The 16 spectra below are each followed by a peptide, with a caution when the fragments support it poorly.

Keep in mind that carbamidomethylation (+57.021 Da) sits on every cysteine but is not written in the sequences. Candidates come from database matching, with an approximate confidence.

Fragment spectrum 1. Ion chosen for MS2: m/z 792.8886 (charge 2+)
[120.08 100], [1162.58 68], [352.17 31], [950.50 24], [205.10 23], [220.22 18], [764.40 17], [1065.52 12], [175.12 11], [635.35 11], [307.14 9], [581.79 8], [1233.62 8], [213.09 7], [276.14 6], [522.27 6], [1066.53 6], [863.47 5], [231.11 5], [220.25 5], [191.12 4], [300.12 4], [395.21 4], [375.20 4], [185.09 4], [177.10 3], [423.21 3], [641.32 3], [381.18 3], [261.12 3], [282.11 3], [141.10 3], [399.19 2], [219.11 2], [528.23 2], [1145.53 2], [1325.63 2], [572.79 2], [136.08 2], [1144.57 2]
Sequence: FGFAPDSVELFAER (high)
Peak identities: 120.08 [Imm-F] | 175.12 [y1] | 177.10 [a2] | 185.09 [int. PD-CO] | 191.12 [int. FA-CO] | 205.10 [b2] | 213.09 [int. PD] | 219.11 [int. FA] | 276.14 [int. GFA] | 282.11 [int. PDS-H2O] | 300.12 [int. PDS] | 352.17 [b3] | 375.20 [y3] | 395.21 [a4] | 399.19 [int. PDSV] | 423.21 [b4] | 522.27 [y4] | 528.23 [int. PDSVE] | 572.79 [y10-H2O 2+] | 581.79 [y10 2+] | 635.35 [y5] | 641.32 [int. PDSVEL] | 764.40 [y6] | 863.47 [y7] | 950.50 [y8] | 1065.52 [y9] | 1144.57 [y10-H2O] | 1162.58 [y10] | 1233.62 [y11]

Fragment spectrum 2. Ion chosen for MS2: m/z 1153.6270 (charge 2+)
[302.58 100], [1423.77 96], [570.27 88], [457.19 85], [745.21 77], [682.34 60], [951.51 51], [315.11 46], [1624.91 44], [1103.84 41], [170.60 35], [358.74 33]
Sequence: IPGCAALSLPVYIGLVSSDVFK (low)
Peak identities: 315.11 [int. PGC] | 457.19 [int. PGCAA] | 570.27 [b6] | 682.34 [y6] | 951.51 [y9] | 1423.77 [y13] | 1624.91 [b16]

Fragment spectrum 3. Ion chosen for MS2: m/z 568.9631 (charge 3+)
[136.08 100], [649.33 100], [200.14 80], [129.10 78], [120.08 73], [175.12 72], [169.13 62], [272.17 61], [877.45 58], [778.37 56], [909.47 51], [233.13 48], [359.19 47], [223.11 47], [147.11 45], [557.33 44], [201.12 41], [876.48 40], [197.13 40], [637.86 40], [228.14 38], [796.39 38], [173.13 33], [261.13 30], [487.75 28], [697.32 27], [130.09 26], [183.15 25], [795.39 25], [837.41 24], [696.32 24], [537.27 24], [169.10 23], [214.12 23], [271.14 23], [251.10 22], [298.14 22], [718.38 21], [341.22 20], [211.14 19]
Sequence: VNGCPLEHLQPEALK (fairly high)
Peak identities: 129.10 [y1-H2O] | 130.09 [y1-NH3] | 147.11 [y1] | 214.12 [b2] | 271.14 [b3] | 557.33 [y5] | 637.86 [y11 2+]

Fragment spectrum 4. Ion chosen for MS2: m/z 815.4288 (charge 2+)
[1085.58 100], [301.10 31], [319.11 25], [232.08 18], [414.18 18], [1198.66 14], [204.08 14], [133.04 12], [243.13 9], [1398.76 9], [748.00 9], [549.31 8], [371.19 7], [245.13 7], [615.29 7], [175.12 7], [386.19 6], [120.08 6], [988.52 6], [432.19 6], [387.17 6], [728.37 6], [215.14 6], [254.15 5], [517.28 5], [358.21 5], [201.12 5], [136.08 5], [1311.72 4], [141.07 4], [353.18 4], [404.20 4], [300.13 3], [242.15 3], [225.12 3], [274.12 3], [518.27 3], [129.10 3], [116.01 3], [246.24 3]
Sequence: CASLLPFLLNYYR (high)
Peak identities: 120.08 [Imm-F] | 133.04 [a1] | 136.08 [Imm-Y] | 175.12 [y1] | 201.12 [int. SL] | 204.08 [a2] | 232.08 [b2] | 245.13 [int. PF] | 301.10 [b3-H2O] | 319.11 [b3] | 358.21 [int. LPF] | 404.20 [a4] | 414.18 [b4-H2O] | 432.19 [b4] | 615.29 [y4] | 728.37 [y5] | 988.52 [y7] | 1085.58 [y8] | 1198.66 [y9]

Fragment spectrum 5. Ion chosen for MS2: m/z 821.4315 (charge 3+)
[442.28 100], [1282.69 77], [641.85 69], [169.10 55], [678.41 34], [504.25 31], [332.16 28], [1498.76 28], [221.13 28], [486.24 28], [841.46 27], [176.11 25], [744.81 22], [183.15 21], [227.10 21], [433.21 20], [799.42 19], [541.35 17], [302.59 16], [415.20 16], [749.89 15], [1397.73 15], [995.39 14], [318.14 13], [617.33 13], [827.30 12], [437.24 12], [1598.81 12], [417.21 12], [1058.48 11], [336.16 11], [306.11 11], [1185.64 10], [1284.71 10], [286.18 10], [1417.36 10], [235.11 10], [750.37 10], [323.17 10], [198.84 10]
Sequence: FTPAYTAIVTDPSGSLYHVPLGR (fairly high)
Peak identities: 169.10 [int. PA] | 221.13 [a2] | 235.11 [int. AY] | 286.18 [int. TAI] | 318.14 [int. AYT-H2O] | 332.16 [int. PAY] | 336.16 [int. AYT] | 417.21 [b4] | 433.21 [int. TPAY] | 442.28 [y4] | 504.25 [int. PAYTA] | 541.35 [y5] | 617.33 [int. PAYTAI] | 641.85 [y12 2+] | 678.41 [y6] | 749.89 [y14 2+] | 799.42 [y15 2+] | 1185.64 [y11] | 1282.69 [y12] | 1397.73 [y13] | 1498.76 [y14]

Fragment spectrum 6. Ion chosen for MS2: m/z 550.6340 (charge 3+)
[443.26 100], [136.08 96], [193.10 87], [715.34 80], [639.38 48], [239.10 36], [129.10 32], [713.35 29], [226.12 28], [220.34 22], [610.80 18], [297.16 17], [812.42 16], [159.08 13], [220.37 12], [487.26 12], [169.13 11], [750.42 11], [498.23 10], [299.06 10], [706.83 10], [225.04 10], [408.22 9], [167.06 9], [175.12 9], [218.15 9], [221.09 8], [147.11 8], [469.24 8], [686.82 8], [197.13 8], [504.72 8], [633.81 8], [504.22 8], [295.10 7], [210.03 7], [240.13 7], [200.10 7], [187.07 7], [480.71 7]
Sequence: DATKAPEVAQPVPQAK (high)
Peak identities: 129.10 [y1-H2O] | 147.11 [y1] | 159.08 [a2] | 187.07 [b2] | 218.15 [y2] | 297.16 [int. AQP] | 443.26 [y4] | 469.24 [b5-H2O] | 487.26 [b5] | 639.38 [y6] | 713.35 [b7] | 750.42 [y7-NH3] | 812.42 [b8]

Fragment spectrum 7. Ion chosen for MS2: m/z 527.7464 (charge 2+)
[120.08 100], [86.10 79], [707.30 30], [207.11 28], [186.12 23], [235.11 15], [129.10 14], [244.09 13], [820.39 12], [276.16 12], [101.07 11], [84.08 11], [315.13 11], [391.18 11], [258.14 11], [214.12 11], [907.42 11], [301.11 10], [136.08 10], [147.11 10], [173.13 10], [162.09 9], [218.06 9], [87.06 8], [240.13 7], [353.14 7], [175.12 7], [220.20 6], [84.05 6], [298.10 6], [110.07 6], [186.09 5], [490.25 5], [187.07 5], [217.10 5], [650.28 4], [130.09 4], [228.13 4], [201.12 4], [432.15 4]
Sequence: FSIGCVDEK (high)
Peak identities: 84.05 [Imm-E-H2O] | 84.08 [Imm-K-NH3] | 86.10 [Imm-L/I] | 120.08 [Imm-F] | 129.10 [y1-H2O] | 130.09 [y1-NH3] | 147.11 [y1] | 173.13 [int. SI-CO] | 201.12 [int. SI] | 207.11 [a2] | 217.10 [b2-H2O] | 218.06 [int. GC] | 235.11 [b2] | 258.14 [y2-H2O] | 276.16 [y2] | 391.18 [y3] | 432.15 [int. GCVD] | 490.25 [y4] | 650.28 [y5] | 707.30 [y6] | 820.39 [y7] | 907.42 [y8]

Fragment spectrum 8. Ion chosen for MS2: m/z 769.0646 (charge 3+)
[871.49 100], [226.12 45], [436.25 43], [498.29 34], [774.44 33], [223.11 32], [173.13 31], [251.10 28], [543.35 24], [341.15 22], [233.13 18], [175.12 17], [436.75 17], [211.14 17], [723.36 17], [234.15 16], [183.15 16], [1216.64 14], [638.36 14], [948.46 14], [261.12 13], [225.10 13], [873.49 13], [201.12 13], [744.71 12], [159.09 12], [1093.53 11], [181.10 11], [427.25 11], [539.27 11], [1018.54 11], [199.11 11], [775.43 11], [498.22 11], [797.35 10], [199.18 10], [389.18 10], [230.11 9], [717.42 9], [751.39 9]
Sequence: SYAPQPLGTSSPTFPGSSPLVSK (fairly high)
Peak identities: 181.10 [int. PT-H2O] | 183.15 [int. PL-CO] | 199.11 [int. PT] | 211.14 [int. PL] | 223.11 [a2] | 226.12 [int. PQ] | 234.15 [y2] | 251.10 [b2] | 389.18 [int. FPGS] | 427.25 [y9-H2O 2+] | 436.25 [y9 2+] | 543.35 [y5] | 717.42 [y7] | 774.44 [y8] | 871.49 [y9] | 1018.54 [y10] | 1216.64 [y12]

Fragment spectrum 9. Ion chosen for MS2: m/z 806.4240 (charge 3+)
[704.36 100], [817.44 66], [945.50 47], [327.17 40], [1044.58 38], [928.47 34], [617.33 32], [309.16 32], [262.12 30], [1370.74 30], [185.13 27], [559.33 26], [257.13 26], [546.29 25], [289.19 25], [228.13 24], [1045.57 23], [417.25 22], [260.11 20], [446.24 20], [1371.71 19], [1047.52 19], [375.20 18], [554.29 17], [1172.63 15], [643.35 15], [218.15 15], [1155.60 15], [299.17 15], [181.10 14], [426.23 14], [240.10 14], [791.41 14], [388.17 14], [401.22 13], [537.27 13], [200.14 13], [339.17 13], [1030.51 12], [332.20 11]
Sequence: ALFNLTMQQPTQVQLSAEQAAK (high)
Peak identities: 185.13 [b2] | 200.14 [y2-H2O] | 218.15 [y2] | 228.13 [int. NL] | 257.13 [int. QQ] | 260.11 [int. MQ] | 262.12 [int. FN] | 289.19 [y3] | 309.16 [int. QPT-H2O] | 327.17 [int. QPT] | 332.20 [b3] | 375.20 [int. LFN] | 388.17 [int. MQQ] | 417.25 [y4] | 426.23 [int. PTQV] | 446.24 [b4] | 546.29 [y5] | 554.29 [int. PTQVQ] | 559.33 [b5] | 617.33 [y6] | 643.35 [b6-NH3] | 704.36 [y7] | 791.41 [b7] | 817.44 [y8] | 928.47 [y9-NH3] | 945.50 [y9] | 1030.51 [b9-NH3] | 1044.58 [y10] | 1047.52 [b9] | 1155.60 [y11-NH3] | 1172.63 [y11] | 1370.74 [y13]

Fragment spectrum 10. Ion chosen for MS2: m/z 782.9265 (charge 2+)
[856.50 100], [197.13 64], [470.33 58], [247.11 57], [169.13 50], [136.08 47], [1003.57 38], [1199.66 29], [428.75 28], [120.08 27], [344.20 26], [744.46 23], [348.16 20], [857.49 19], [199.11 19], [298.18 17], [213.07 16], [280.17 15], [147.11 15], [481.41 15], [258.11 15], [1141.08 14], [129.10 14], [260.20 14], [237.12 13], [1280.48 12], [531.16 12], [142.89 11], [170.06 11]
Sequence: YTTPVFPMSAPLIK (fairly high)
Peak identities: 120.08 [Imm-F] | 129.10 [y1-H2O] | 136.08 [Imm-Y] | 147.11 [y1] | 169.13 [int. PV-CO] | 197.13 [int. PV] | 199.11 [int. TP] | 237.12 [a2] | 247.11 [b2-H2O] | 260.20 [y2] | 280.17 [int. TPV-H2O] | 298.18 [int. TPV] | 344.20 [int. PVF] | 348.16 [b3-H2O] | 428.75 [y8 2+] | 470.33 [y4] | 856.50 [y8] | 1003.57 [y9] | 1199.66 [y11]

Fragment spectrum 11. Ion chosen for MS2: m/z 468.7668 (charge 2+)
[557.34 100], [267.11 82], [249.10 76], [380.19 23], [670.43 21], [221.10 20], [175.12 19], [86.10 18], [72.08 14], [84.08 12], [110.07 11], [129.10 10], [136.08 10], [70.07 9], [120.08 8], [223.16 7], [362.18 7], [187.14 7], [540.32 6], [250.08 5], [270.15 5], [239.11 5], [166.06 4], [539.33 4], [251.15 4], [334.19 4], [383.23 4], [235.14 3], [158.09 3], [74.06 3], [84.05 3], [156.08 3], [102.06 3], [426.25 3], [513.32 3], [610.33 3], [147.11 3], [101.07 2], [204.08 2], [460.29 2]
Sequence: EHIPTALR (high)
Peak identities: 70.07 [Imm-P] | 74.06 [Imm-T] | 84.05 [Imm-E-H2O] | 86.10 [Imm-L/I] | 102.06 [a1] | 110.07 [Imm-H] | 158.09 [y1-NH3] | 175.12 [y1] | 223.16 [int. HI-CO] | 239.11 [a2] | 249.10 [b2-H2O] | 251.15 [int. HI] | 267.11 [b2] | 270.15 [int. PTA] | 362.18 [b3-H2O] | 380.19 [b3] | 383.23 [int. IPTA] | 460.29 [y4] | 539.33 [y5-H2O] | 540.32 [y5-NH3] | 557.34 [y5] | 670.43 [y6]

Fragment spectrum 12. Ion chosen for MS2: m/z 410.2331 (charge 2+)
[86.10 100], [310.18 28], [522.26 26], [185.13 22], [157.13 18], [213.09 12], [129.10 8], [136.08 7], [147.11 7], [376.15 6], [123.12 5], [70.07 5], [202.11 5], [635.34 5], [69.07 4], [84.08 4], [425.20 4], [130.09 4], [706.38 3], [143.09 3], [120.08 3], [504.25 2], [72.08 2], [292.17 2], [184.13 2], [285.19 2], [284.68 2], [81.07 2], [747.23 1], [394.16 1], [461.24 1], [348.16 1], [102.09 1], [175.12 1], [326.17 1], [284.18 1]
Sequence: IAIPDYK (high)
Peak identities: 70.07 [Imm-P] | 84.08 [Imm-K-NH3] | 86.10 [Imm-L/I] | 129.10 [y1-H2O] | 130.09 [y1-NH3] | 136.08 [Imm-Y] | 147.11 [y1] | 157.13 [a2] | 185.13 [b2] | 213.09 [int. PD] | 292.17 [y2-H2O] | 310.18 [y2] | 326.17 [int. IPD] | 376.15 [int. PDY] | 425.20 [y3] | 504.25 [y4-H2O] | 522.26 [y4] | 635.34 [y5] | 706.38 [y6]

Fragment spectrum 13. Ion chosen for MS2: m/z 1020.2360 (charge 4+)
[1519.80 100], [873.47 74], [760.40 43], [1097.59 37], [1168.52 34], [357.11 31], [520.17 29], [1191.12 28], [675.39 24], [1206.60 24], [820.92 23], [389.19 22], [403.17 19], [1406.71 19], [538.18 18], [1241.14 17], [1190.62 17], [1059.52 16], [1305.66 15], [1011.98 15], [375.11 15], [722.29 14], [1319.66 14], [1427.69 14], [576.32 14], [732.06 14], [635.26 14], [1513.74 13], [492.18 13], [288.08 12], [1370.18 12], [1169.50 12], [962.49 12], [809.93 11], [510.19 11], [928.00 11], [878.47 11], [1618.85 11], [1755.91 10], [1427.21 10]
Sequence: DDGSYICLEATDQETGEPLEVHVPYFTERPPSNAIK (fairly high)
Peak identities: 288.08 [b3] | 357.11 [b4-H2O] | 375.11 [b4] | 403.17 [int. CLE] | 510.19 [a5] | 520.17 [b5-H2O] | 538.18 [b5] | 576.32 [int. PLEVH] | 675.39 [int. PLEVHV] | 732.06 [y19 3+] | 760.40 [y13 2+] | 809.93 [y14 2+] | 878.47 [y15 2+] | 928.00 [y16 2+] | 1097.59 [y19 2+] | 1190.62 [y21 2+] | 1191.12 [y21 2+ isotope] | 1241.14 [y22 2+] | 1305.66 [y23 2+] | 1427.21 [y25 2+] | 1519.80 [y13] | 1618.85 [y14] | 1755.91 [y15]

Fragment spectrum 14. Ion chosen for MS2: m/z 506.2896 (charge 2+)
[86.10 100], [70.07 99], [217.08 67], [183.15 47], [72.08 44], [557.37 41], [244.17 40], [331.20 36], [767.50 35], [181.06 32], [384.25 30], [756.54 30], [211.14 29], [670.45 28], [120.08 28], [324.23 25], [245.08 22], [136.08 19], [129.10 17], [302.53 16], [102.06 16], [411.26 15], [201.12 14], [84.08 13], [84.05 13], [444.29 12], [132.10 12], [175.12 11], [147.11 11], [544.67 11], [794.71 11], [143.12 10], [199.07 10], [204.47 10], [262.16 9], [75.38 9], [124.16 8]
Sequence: DEPLLLSPK (high)
Peak identities: 70.07 [Imm-P] | 84.05 [Imm-E-H2O] | 84.08 [Imm-K-NH3] | 86.10 [Imm-L/I] | 102.06 [Imm-E] | 129.10 [y1-H2O] | 147.11 [y1] | 183.15 [int. PL-CO] | 201.12 [int. LS] | 211.14 [int. PL] | 217.08 [a2] | 244.17 [y2] | 245.08 [b2] | 324.23 [int. PLL] | 331.20 [y3] | 384.25 [y7 2+] | 411.26 [int. LLSP] | 444.29 [y4] | 557.37 [y5] | 670.45 [y6] | 767.50 [y7]

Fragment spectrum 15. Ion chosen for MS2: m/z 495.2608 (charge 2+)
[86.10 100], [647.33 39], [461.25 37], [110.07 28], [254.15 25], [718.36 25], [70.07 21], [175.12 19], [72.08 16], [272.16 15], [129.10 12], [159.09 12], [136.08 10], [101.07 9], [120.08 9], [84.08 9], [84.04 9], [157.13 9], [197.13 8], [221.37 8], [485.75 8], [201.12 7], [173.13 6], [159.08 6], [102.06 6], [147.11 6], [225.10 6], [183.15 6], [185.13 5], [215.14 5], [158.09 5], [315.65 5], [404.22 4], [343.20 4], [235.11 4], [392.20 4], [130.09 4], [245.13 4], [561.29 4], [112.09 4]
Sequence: ASLAWGAASR (high)
Peak identities: 86.10 [Imm-L/I] | 112.09 [Imm-R-NH3] | 157.13 [int. LA-CO] | 158.09 [y1-NH3] | 159.08 [b2] | 159.09 [Imm-W] | 173.13 [int. SL-CO] | 175.12 [y1] | 185.13 [int. LA] | 201.12 [int. SL] | 245.13 [y2-NH3] | 254.15 [b3-H2O] | 272.16 [b3] | 315.65 [y6-NH3 2+] | 343.20 [b4] | 404.22 [y4] | 461.25 [y5] | 647.33 [y6] | 718.36 [y7]

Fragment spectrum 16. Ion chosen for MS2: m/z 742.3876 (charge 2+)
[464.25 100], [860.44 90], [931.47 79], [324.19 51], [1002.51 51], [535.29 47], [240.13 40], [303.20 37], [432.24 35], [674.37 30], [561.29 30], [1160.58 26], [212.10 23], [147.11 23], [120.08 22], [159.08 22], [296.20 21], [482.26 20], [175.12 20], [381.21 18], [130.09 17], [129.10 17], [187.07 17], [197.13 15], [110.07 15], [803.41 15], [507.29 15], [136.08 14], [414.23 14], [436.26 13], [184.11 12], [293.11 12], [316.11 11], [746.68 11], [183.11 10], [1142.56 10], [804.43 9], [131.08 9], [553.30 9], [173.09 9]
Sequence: [-17.0265]-QLVGTAAGEIEEGVK (high)
Peak identities: 129.10 [y1-H2O] | 130.09 [y1-NH3] | 131.08 [int. GT-CO] | 147.11 [y1] | 159.08 [int. GT] | 173.09 [int. TA] | 187.07 [int. GE] | 197.13 [a2] | 296.20 [a3] | 303.20 [y3] | 316.11 [int. EEG] | 324.19 [b3] | 381.21 [b4] | 414.23 [y4-H2O] | 432.24 [y4] | 464.25 [b5-H2O] | 482.26 [b5] | 535.29 [b6-H2O] | 553.30 [b6] | 561.29 [y5] | 674.37 [y6] | 803.41 [y7] | 860.44 [y8] | 931.47 [y9] | 1002.51 [y10] | 1142.56 [y12-H2O] | 1160.58 [y12]

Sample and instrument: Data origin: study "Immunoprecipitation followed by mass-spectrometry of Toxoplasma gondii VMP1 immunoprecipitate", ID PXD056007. Sampled organism(s): Toxoplasma gondii RH. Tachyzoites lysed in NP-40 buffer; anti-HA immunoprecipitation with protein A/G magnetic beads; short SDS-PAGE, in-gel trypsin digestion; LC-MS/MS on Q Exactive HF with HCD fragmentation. Recorded for this sample: strain: RH TIR1; material: tachyzoites grown in human foreskin fibroblasts; genotype: VMP1 auxin-inducible degron, HA-tagged; treatment: no auxin (IAA); time: 48 h post-infection; extract: anti-HA immunoprecipitate. The protease used was trypsin. The instrument in this experiment was Q Exactive HF; ions were fragmented by HCD.